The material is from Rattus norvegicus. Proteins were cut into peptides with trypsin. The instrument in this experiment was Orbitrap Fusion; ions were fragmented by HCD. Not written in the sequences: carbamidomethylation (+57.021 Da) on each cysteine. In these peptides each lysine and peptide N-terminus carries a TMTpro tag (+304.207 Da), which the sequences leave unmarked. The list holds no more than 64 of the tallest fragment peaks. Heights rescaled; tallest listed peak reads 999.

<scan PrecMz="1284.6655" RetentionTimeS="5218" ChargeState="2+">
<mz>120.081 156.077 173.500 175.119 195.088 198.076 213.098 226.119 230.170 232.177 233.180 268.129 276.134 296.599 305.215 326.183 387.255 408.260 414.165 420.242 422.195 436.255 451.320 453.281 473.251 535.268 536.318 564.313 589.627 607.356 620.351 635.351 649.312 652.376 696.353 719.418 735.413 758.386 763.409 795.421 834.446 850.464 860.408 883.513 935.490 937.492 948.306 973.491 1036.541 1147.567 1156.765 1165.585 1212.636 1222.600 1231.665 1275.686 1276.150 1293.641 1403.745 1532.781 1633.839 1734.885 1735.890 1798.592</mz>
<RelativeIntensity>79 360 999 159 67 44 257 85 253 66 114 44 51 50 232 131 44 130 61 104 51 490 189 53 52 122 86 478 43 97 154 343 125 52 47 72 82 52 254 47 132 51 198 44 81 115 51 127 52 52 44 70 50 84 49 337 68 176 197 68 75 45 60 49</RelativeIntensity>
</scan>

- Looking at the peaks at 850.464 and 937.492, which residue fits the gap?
  Gap 87.028: serine (S), residue mass 87.032.

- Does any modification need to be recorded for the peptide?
  Modifications to report: none.

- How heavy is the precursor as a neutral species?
  Result 2567.316 Da; calc: (m/z − 1.00728) × 2.

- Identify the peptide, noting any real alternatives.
  MQAQATTEGAPQLSMVGLFQR
Assignment confidence: 99%

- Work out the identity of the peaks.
  120.081 imm. F, 175.119 y1, 226.119 internal PQ, 276.134 internal FQ, 305.215 whole tag, 408.260 a1, 436.255 b1, 536.318 a2, 564.313 b2, 607.356 a3, 620.351 y5, 635.351 b3, 719.418 y6, 735.413 a4, 758.386 y14-17(2+), 763.409 b4, 834.446 b5, 850.464 y7, 935.490 b6, 937.492 y8, 1036.541 b7, 1147.567 b8-18, 1165.585 b8, 1222.600 b9, 1275.686 y11, 1276.150 prec-17(2+), 1293.641 b10, 1403.745 y13, 1532.781 y14, 1633.839 y15, 1734.885 y16, 1735.890 y16 iso1

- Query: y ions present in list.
  y1, y5, y6, y7, y8, y11, y13, y14, y15 and y16.

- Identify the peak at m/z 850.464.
  The ion y7 accounts for m/z 850.464: the last 7 residues (MVGLFQR), charge 1+.

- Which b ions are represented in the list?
  b1, b2, b3, b4, b5, b6, b7, b8, b9 and b10.